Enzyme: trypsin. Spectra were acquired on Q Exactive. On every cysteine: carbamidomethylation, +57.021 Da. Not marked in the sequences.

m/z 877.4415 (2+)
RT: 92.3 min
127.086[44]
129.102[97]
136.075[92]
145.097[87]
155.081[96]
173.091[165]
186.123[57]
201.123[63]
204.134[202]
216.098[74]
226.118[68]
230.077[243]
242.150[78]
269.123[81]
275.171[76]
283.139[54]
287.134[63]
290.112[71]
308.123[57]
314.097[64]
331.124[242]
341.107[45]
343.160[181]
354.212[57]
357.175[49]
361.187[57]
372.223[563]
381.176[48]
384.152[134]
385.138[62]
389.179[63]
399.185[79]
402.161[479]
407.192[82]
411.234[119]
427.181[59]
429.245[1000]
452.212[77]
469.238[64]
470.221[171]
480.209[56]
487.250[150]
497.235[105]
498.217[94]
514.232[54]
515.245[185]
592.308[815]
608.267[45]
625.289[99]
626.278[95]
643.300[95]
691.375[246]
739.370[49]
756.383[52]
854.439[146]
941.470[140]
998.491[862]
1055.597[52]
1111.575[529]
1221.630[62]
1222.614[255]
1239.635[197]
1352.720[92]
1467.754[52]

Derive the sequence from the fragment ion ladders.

The precursor at m/z 877.4415, charge 2+, has a neutral mass of 1752.868 Da.

From a start of water plus a proton (19.018), the y ions read from the C-terminal end:
y2 204.134: +185.116 = a mass that would fit G + K
y3 275.171: +71.037 = A
y4 372.223: +97.052 = P
y5 429.245: +57.022 = G
y6 592.308: +163.063 = Y
y7 691.375: +99.067 = V
y8 854.439: +163.064 = Y
y9 941.470: +87.031 = S
y10 998.491: +57.021 = G
y11 1111.575: +113.084 = L/I
y12 1239.635: +128.060 = Q
y13 1352.720: +113.085 = L/I
y14 1467.754: +115.034 = D
Beyond the last y ion, up to the whole peptide (MH+): 286.12 = a stretch that the mass alone does not identify

Reading the b ions from the N-terminus, with a proton (1.007) as the start:
b2 173.091: +172.084 = a mass that would fit A + T
b3 287.134: +114.043 = N
b4 402.161: +115.027 = D
b5 515.245: +113.084 = L/I
b6 643.300: +128.055 = Q
b7 756.383: +113.083 = L/I

What the steps support is (172.084 Da)NDLQLGSYVYGPA(185.116 Da); they leave the rest open. Each L may be isoleucine.

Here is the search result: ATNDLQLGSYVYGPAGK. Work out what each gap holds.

172.084 = AT (calculated 172.085)
185.116 = GK (calculated 185.116)
Its calculated mass is 1752.868 Da, and the precursor gives 1752.868.

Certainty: 99%
What each peak is: y2 204.134, y3 275.171, y4 372.223, y5 429.245, y6 592.308, y7 691.375, y8 854.439, y9 941.470, y10 998.491, y11 1111.575, y12 1239.635, y13 1352.720, y14 1467.754, b2 173.091, b3 287.134, b4 402.161, b5 515.245, b6 643.300, b7 756.383, y1-18 129.102, y2-18 186.123, y4-18 354.212, y12-18 1221.630, y12-17 1222.614, b2-18 155.081, b3-18 269.123, b4-18 384.152, b4-17 385.138, b5-18 497.235, b5-17 498.217, b6-18 625.289, b6-17 626.278, a2 145.097, a5 487.250, internal TN 216.098, internal GPA 226.118, internal ND 230.077, internal LQ 242.150, internal GPAG 283.139, internal GSY-18 290.112, internal GSY 308.123, internal TND 331.124, internal NDL 343.160, internal DLQ 357.175, internal YGPA 389.179, internal GSYV 407.192, imm. Y 136.075